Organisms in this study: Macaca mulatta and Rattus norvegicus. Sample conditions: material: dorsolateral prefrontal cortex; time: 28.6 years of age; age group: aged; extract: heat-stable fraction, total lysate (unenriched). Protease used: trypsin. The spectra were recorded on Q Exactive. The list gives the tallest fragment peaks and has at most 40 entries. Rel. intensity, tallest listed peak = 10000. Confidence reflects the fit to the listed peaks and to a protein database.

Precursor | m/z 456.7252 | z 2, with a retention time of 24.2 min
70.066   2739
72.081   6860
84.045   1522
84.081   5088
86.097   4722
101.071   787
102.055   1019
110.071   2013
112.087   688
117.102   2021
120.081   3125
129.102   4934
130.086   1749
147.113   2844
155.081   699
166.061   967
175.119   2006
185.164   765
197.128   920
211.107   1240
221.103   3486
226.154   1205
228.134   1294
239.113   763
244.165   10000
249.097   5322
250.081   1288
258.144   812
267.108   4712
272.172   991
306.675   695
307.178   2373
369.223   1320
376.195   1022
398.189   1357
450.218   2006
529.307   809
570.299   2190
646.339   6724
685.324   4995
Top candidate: EHPVSSEK 0.90
Modifications: none; Explained intensity: 49%; Bond coverage: 3 of 7; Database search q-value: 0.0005; Protein's organism: Macaca mulatta; Stretches of unproven order: E1-H2, P3-V4, S5-E7
Peak annotations:
| m/z | ion |
|---|---|
| 72.081 | imm(V) |
| 646.339 | y6 |
| 249.097 | b2-H2O |
| 84.081 | imm(K-NH3) |
| 129.102 | y1-H2O |
| 267.108 | b2 |
| 147.113 | y1 |
| 70.066 | imm(P) |
| 110.071 | imm(H) |
| 450.218 | y4 |
| 130.086 | y1-NH3 |
| 84.045 | imm(E-H2O) |
| 102.055 | a1 |
| 258.144 | y2-H2O |
| 239.113 | a2 |